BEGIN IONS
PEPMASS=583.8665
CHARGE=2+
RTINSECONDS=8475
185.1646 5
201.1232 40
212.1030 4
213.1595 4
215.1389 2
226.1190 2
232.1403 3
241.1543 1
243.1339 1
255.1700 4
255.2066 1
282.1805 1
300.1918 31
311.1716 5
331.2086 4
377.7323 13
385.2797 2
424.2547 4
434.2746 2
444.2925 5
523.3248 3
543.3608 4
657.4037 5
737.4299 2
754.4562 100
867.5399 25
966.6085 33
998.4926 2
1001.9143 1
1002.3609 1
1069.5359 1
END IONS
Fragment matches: 232.1403 y2, 331.2086 y3, 444.2925 y4, 543.3608 y5, 657.4037 y6, 754.4562 y7, 377.7323 y7++, 867.5399 y8, 434.2746 y8++, 966.6085 y9, 201.1232 b2, 300.1918 b3, 737.4299 y7-NH3, 282.1805 b3-H2O, 185.1646 internal IV-CO, 212.1030 internal PN, 213.1595 internal IV, 311.1716 internal PNV, 424.2547 internal VLPN, 523.3248 internal PNVLV
Rank 1: SIVLPNVLVGR [99%]
Modified residues: none | Precursor mass error: +0.1 ppm | Bond coverage: 8 of 10 | Source protein: arsenite-transporting ATPase (CT1939, Q8KB52) | Residues: 356-366 | Measured neutral mass: 1165.718 Da | Residues whose order the peaks leave open: S1-I2, G10-R11

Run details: Taxonomy: Chlorobaculum tepidum TLS. Conditions of this sample: material: whole cell lysate; time: 20 hours post incubation. The sample was digested using trypsin. Spectra were acquired by HCD fragmentation.